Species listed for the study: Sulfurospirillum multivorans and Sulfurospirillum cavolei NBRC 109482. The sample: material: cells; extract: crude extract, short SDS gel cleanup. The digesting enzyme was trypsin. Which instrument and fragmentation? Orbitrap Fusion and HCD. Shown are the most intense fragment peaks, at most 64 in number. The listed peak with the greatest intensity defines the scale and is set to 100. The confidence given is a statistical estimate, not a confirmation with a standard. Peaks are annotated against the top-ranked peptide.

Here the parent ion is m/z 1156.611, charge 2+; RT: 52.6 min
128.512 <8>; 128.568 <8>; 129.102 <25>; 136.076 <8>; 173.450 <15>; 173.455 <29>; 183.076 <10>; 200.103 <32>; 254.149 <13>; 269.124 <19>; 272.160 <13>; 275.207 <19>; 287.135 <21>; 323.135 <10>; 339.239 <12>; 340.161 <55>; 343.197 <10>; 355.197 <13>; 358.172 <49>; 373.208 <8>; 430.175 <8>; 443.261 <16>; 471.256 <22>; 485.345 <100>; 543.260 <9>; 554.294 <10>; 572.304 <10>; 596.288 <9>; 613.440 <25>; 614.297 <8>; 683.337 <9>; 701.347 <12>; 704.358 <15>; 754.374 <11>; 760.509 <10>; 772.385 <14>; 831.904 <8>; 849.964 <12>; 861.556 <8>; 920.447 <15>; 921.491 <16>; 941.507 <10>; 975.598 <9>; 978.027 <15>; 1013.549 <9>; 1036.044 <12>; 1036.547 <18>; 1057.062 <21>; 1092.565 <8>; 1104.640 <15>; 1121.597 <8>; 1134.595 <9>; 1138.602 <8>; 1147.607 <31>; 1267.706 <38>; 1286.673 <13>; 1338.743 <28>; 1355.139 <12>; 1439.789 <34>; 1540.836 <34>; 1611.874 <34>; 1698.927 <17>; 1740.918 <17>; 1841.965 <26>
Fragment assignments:
275.21  y2
485.35  y4
613.44  y5
760.51  y6
861.56  y7
975.60  y8
1104.64  y9
1267.71  y10
1338.74  y11
1439.79  y12
1540.84  y13
1611.87  y14
1740.92  y15
1841.97  y16
921.49  y16²⁺
978.03  y17²⁺
1013.55  y18²⁺
1057.06  y19²⁺
200.10  b2
287.14  b3
358.17  b4
471.26  b5
572.30  b6
701.35  b7
772.39  b8
129.10  y1-H2O
183.08  b2-NH3
269.12  b3-H2O
340.16  b4-H2O
554.29  b6-H2O
683.34  b7-H2O
754.37  b8-H2O
443.26  a5
1147.61  p-H2O²⁺
254.15  SAI-H2O internal
272.16  SAI internal
339.24  KPL internal
373.21  SAIT internal
136.08  imm(Y)
Match: AQSAITEATTAYENTFKPLKK
Estimated confidence: 99%
Other possibilities: none in contention
Mods: none
Elemental formula: C103H166N26O34
Calculated monoisotopic mass: 2311.2060 Da
Share of listed intensity explained: 75%
Bond coverage: 17 of 20
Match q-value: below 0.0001
Observed mass: 2311.207 Da